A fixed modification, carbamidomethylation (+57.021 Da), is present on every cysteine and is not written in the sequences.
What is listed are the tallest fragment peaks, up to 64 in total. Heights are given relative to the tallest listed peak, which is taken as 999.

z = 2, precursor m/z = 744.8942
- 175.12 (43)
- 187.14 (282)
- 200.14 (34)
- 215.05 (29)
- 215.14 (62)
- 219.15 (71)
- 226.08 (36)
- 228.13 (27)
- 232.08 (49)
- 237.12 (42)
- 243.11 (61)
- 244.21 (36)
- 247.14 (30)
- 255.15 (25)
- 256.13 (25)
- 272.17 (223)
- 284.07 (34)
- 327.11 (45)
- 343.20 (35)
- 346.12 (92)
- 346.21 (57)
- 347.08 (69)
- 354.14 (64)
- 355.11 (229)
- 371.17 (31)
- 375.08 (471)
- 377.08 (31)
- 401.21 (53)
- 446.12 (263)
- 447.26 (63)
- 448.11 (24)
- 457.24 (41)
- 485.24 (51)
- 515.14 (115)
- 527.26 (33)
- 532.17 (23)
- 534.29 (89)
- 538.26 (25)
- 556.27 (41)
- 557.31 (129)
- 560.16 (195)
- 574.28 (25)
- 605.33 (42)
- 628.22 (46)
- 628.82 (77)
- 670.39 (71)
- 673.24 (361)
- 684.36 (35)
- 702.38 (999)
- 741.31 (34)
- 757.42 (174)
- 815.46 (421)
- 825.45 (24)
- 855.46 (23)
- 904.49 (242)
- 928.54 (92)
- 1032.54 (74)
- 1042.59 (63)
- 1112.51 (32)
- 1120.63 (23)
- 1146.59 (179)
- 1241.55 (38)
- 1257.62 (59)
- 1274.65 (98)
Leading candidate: TIQNQFSLGVEPR (prob. 0.99)
Modifications: none
Formula: C65H105N19O21
Explained intensity: 29%
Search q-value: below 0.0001
Measured neutral mass: 1487.774 Da
Interpreted peaks:
187.14  a2
904.49  y8
272.17  y2
1146.59  y10
757.42  y7
557.31  y5
1274.65  y11
628.82  y11-H2O 2+
1032.54  y9
670.39  y6
215.14  b2
1257.62  y11-NH3
401.21  y3
175.12  y1
457.24  b4
343.20  b3
371.17  int QNQ
255.15  y2-NH3

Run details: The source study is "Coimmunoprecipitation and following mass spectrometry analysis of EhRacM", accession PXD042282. This one is from Entamoeba histolytica HM-1:IMSS. The sample: strain: HM-1:IMSS; material: trophozoites; genotype: HA-EhRacM overexpression; treatment: DSP crosslinking; medium: BIS medium; extract: anti-HA co-immunoprecipitation eluate. Proteins were proteolysed with trypsin. MS instrument: Orbitrap Fusion Lumos.